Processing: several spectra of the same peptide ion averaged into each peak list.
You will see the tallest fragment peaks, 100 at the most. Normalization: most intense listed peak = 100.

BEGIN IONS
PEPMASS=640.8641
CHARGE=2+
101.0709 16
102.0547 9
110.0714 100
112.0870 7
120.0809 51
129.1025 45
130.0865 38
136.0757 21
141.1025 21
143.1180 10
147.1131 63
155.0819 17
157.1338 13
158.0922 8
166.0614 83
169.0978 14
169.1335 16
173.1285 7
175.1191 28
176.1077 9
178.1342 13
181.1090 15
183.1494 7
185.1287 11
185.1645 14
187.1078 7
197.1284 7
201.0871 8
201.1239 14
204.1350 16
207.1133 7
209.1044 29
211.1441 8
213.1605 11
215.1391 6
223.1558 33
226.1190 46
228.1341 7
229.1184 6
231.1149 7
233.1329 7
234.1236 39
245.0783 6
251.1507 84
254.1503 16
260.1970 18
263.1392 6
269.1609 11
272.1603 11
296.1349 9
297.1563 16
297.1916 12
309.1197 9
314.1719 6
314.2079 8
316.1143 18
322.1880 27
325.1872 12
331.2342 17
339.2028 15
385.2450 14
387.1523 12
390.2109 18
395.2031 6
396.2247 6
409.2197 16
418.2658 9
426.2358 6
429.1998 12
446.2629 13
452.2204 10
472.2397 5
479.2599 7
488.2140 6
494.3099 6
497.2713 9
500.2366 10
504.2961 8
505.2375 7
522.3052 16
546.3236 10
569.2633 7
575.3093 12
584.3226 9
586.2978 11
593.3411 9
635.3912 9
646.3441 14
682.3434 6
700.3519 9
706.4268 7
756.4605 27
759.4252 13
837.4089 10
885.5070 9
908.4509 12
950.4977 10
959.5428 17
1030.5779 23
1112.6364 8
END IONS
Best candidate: APGAVEPLQSAIK (0.99)
Modifications: none
Theoretical neutral mass: 1279.7136 Da
Protein: NADH-quinone oxidoreductase subunit F (nuoF, P31979)
Species: Escherichia coli
Order taken from the database: A1-P2, P7-L8
What each peak is:
y1+	147.1131
y2+	260.1970
y3+	331.2342
y4+	418.2658
y5+	546.3236
y7+	756.4605
y8+	885.5070
y11+	1112.6364
b2+	169.0978
b3+	226.1190
b4+	297.1563
b5+	396.2247
b10+	950.4977
y1-H2O+	129.1025
y1-NH3+	130.0865
y3-NH3+	314.2079
a2+	141.1025
a4+	269.1609
imm Q	101.0709
imm E	102.0547

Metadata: The sample under study is from Escherichia coli. Method used for fragmentation: HCD.